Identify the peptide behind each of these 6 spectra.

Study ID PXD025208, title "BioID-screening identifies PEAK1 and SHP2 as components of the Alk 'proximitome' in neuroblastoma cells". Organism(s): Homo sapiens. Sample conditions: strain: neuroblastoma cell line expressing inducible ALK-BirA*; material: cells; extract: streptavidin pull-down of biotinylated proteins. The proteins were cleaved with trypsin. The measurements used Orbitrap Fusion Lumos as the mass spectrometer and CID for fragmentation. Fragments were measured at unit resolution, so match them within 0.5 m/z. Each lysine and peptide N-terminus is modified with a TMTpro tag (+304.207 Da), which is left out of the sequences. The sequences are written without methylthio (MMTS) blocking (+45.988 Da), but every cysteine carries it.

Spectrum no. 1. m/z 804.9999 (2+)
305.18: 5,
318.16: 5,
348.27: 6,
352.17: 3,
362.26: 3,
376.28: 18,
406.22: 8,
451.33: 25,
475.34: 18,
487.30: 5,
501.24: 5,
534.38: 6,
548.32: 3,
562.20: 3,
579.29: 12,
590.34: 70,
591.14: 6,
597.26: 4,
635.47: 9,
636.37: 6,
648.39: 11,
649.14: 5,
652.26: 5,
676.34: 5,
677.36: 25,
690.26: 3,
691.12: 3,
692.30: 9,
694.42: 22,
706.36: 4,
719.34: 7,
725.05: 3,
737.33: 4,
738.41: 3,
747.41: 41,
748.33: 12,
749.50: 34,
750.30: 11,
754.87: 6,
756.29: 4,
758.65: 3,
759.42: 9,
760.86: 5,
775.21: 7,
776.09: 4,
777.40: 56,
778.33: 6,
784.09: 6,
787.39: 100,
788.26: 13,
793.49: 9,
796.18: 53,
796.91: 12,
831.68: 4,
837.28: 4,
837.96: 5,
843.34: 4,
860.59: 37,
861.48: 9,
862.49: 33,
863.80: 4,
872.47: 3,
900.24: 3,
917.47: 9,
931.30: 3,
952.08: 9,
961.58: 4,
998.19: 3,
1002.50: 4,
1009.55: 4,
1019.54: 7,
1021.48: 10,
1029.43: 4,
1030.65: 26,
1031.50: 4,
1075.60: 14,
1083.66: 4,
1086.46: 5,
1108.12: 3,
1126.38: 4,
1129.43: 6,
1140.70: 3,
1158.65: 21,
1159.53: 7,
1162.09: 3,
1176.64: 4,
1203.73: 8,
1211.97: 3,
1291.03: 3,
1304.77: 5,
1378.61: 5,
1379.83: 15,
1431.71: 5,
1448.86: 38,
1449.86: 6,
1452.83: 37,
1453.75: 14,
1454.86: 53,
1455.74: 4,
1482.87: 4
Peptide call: TQNVLGLQK
How sure: 0.99
Molecular formula: C59[13C]14H127N15[15N]4O20
Residues whose order the peaks leave open: none
Labelled peaks:
406.22	b1
451.33	y1
534.38	b2
579.29	y2
648.39	b3
692.30	y3
747.41	b4
748.33	b4 13C
749.50	y4
796.18	prec-H2O++
860.59	b5
861.48	b5 13C
862.49	y5
917.47	b6
961.58	y6
1030.65	b7
1031.50	b7 13C
1075.60	y7
1140.70	b8-H2O
1158.65	b8
1159.53	b8 13C
1203.73	y8

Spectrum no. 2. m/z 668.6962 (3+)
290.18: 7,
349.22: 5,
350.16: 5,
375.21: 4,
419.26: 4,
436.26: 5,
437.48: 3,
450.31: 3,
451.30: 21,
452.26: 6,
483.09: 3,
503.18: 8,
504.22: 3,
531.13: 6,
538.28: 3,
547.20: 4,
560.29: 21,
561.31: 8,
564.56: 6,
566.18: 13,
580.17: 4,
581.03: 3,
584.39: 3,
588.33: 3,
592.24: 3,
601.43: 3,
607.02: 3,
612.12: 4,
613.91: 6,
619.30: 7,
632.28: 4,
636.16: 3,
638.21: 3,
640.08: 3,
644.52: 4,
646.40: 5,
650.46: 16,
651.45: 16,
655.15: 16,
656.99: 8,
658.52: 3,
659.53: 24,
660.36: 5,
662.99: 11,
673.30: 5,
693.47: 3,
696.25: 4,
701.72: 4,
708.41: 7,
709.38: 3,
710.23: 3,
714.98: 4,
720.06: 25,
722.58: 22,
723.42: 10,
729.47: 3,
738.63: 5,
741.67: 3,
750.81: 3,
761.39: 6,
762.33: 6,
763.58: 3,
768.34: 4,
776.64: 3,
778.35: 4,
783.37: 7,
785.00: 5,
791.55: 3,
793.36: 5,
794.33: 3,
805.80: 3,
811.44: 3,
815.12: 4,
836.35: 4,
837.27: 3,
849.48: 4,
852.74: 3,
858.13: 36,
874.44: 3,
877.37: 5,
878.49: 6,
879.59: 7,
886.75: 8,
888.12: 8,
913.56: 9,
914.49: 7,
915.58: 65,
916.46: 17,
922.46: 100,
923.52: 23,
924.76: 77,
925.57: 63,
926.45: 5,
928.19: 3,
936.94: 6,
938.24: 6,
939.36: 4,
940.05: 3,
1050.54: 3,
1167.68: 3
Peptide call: MNDIVKEFEDR
How sure: 0.98
Molecular formula: C75[13C]14H144N18[15N]4O27S
Residues whose order the peaks leave open: N2-I4, V5-K6
Labelled peaks:
290.18	y2
419.26	y3
436.26	b1
566.18	y4
655.15	b6++
662.99	prec-H2O+++
720.06	b7++
778.35	b4
858.13	b9++
915.58	b10++

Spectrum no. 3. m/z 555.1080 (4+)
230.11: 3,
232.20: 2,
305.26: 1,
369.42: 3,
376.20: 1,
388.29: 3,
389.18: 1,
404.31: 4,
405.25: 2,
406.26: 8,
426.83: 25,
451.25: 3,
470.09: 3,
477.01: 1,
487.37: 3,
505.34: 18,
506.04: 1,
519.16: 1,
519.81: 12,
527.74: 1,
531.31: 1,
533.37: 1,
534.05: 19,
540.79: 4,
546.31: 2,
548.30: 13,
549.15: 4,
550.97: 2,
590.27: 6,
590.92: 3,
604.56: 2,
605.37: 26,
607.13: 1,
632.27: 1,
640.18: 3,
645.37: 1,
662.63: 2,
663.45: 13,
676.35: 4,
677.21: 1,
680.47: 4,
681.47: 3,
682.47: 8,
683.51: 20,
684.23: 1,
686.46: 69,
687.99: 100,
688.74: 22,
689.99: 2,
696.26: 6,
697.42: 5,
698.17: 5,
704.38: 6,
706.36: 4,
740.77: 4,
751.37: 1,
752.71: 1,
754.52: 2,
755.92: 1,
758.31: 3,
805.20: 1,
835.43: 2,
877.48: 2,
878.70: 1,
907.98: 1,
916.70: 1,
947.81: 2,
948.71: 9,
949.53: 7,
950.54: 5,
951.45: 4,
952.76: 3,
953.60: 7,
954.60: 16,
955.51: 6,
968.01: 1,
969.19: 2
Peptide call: KDSVAAGKPK
How sure: 0.90
Molecular formula: C75[13C]28H177N17[15N]8O26
Residues whose order the peaks leave open: K1-D2, V4-K8
Labelled peaks:
426.83	b2++
451.25	y1
519.81	b4++ or y4++
548.30	y2
549.15	y2 13C
640.18	y7++
683.51	y8++

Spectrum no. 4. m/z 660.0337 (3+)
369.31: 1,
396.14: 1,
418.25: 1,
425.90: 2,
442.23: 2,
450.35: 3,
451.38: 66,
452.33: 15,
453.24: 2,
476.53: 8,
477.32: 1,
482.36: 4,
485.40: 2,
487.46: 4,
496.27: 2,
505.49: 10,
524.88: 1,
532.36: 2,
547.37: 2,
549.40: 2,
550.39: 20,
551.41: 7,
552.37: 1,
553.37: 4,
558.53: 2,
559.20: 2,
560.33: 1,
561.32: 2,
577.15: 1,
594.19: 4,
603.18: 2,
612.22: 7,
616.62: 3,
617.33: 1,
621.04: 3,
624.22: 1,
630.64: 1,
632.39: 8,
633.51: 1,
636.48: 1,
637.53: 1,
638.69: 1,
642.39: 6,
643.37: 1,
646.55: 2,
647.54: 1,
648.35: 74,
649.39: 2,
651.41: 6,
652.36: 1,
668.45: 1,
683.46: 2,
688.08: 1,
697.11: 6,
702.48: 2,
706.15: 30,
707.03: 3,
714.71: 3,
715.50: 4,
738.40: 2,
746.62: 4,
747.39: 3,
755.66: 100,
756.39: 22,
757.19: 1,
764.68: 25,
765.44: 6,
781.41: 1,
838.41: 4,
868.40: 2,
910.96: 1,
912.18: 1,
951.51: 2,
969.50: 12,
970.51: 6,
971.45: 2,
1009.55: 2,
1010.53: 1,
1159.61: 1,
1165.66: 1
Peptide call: TLCLSTPSSSTVK
How sure: 0.99
Molecular formula: C72[13C]14H150N16[15N]4O27S2
Residues whose order the peaks leave open: T1-T6, P7-S9
Labelled peaks:
451.38	y1
452.33	y1 13C
476.53	b6-H2O++
485.40	b6++
496.27	y7-H2O++
505.49	y7++
550.39	y2
551.41	y2 13C
621.04	b9++
651.41	y3
652.36	y3 13C
706.15	b11-H2O++
738.40	y4
755.66	b12-H2O++
764.68	b12++
969.50	b6
970.51	b6 13C

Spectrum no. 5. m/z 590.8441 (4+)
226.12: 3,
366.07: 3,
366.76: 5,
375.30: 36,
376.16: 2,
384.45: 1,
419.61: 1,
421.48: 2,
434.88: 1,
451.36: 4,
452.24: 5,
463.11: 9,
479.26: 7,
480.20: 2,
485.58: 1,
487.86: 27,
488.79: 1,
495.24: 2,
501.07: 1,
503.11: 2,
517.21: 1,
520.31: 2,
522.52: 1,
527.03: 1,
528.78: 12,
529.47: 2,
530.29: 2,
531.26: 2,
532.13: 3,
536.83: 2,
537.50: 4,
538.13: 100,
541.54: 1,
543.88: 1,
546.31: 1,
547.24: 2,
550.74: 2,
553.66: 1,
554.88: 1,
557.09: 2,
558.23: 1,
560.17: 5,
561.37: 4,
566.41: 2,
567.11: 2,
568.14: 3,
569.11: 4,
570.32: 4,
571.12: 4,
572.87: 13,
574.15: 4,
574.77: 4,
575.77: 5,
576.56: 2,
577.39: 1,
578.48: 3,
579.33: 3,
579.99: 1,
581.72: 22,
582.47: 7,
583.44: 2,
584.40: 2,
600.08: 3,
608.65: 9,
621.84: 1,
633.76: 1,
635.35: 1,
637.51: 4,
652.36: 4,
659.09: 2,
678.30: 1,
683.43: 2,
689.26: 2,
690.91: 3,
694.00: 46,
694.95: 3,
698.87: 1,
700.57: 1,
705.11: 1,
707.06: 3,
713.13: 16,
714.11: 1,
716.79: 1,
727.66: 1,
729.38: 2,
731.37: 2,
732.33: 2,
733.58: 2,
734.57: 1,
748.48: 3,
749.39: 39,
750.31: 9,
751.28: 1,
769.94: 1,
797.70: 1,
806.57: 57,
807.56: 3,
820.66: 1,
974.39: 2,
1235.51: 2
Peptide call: KGHETPQPQPNSK
How sure: 0.99
Molecular formula: C85[13C]21H173N23[15N]6O30
Residues whose order the peaks leave open: K1-T5, P6-Q7, P8-Q9
Labelled peaks:
226.12	y1++
375.30	y4++
451.36	y1
463.11	b7+++
487.86	y6++
538.13	y2 or b9+++
581.72	b5++
608.65	b11+++
652.36	y3
694.00	b7++
749.39	y4
750.31	y4 13C
806.57	b9++

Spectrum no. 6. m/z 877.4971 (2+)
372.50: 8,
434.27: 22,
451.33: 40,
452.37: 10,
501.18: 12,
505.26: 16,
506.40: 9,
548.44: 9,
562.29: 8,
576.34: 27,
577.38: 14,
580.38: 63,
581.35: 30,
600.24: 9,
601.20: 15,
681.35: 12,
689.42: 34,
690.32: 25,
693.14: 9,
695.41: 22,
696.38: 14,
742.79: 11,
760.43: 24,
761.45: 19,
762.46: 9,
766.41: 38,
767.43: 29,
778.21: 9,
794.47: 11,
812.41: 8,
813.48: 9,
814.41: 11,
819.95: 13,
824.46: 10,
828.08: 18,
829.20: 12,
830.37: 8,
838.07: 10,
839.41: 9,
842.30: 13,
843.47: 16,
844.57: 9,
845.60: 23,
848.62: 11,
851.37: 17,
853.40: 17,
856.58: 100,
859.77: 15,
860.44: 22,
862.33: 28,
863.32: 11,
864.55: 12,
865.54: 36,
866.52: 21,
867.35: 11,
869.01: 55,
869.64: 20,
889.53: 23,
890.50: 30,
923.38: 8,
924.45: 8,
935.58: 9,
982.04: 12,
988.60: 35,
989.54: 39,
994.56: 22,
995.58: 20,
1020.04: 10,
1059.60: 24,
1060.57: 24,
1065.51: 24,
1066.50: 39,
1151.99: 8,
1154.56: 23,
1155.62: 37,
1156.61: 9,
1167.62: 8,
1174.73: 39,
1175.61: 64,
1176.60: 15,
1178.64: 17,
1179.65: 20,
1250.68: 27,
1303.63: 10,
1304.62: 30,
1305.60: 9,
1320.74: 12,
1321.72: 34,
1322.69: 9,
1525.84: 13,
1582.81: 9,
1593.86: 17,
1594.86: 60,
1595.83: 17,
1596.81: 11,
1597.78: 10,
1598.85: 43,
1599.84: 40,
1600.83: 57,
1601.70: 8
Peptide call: EAALAEVADEK
How sure: 0.99
Molecular formula: C64[13C]14H130N14[15N]4O26
Residues whose order the peaks leave open: none
Labelled peaks:
434.27	b1
451.33	y1
452.37	y1 13C
505.26	b2
548.44	a3
576.34	b3
580.38	y2
581.35	y2 13C
689.42	b4
695.41	y3
760.43	b5
766.41	y4
865.54	y5
866.52	y5 13C
889.53	b6
988.60	b7
994.56	y6
1059.60	b8
1065.51	y7
1174.73	b9
1178.64	y8
1303.63	b10
1320.74	y10